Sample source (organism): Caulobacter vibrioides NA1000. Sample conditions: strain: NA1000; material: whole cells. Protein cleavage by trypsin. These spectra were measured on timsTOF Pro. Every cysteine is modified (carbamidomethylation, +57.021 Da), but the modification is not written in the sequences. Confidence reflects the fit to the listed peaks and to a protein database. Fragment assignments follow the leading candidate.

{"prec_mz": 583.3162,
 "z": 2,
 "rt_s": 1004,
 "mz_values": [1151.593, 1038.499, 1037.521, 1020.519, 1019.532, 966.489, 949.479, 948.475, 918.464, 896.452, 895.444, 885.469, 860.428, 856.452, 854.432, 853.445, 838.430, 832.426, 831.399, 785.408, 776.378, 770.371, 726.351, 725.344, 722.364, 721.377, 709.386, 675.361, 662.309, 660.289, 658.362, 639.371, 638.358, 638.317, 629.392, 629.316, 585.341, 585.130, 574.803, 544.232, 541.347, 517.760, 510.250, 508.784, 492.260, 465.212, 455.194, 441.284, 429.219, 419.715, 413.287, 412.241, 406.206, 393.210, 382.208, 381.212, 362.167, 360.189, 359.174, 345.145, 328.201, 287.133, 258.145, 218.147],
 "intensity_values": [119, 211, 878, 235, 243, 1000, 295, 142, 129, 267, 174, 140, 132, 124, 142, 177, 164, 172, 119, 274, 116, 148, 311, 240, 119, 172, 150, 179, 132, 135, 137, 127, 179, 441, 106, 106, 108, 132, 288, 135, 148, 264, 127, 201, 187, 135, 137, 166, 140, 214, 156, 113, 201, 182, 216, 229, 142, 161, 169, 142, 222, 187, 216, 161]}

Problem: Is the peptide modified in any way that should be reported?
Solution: No reportable modification.

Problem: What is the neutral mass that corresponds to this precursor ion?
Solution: Result 1164.618 Da; calc: (m/z − 1.00728) × 2.

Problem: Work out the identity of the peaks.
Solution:
y2	218.147
y3	381.212
y4	510.250
y6	638.317
y7	725.344
y8	838.430
y8²⁺	419.715
y9	895.444
y10	966.489
y11	1037.521
b4	328.201
b5	441.284
b7	585.341
b9	785.408
b9²⁺	393.210
b10	948.475
b11	1019.532
y10-NH3	949.479
y11-NH3	1020.519
b8-H2O	638.358
a5	413.287
prec-NH3²⁺	574.803
GLS internal	258.145

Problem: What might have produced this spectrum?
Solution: KAAGLSGAEYAK
Confidence in the match: almost certain
Close rivals: none close

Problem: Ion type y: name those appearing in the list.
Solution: y2, y3, y4, y6, y7, y8, y9, y10 and y11.